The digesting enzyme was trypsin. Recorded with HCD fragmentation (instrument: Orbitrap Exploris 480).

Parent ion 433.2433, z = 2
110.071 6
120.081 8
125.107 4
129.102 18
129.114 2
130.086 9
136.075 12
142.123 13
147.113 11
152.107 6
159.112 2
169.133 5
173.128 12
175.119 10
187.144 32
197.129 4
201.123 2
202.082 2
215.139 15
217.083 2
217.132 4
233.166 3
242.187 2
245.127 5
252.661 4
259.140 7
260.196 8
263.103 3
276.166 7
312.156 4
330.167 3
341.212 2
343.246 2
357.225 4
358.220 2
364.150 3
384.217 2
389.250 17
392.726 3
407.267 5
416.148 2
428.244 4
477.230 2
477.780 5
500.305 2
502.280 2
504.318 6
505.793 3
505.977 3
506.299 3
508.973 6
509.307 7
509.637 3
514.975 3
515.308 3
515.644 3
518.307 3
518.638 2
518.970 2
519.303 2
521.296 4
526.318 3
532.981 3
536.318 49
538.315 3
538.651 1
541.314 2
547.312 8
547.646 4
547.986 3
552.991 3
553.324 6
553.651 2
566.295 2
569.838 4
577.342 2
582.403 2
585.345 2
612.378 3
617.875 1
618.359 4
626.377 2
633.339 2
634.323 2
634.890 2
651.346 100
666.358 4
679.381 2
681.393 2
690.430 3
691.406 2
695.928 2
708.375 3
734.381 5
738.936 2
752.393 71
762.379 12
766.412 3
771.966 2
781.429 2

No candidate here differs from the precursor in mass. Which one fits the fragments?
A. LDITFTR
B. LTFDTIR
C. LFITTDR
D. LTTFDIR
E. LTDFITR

Best fit: E

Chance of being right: 99%
What each peak is: [(175.119, "y1"), (276.166, "y2"), (389.250, "y3"), (536.318, "y4"), (651.346, "y5"), (752.393, "y6"), (215.139, "b2"), (330.167, "b3"), (477.230, "b4"), (259.140, "y2-NH3"), (518.307, "y4-H2O"), (633.339, "y5-H2O"), (634.323, "y5-NH3"), (734.381, "y6-H2O"), (197.129, "b2-H2O"), (312.156, "b3-H2O"), (187.144, "a2"), (217.083, "int TD"), (263.103, "int DF"), (364.150, "int TDF"), (120.081, "imm. F"), (129.114, "imm. R")]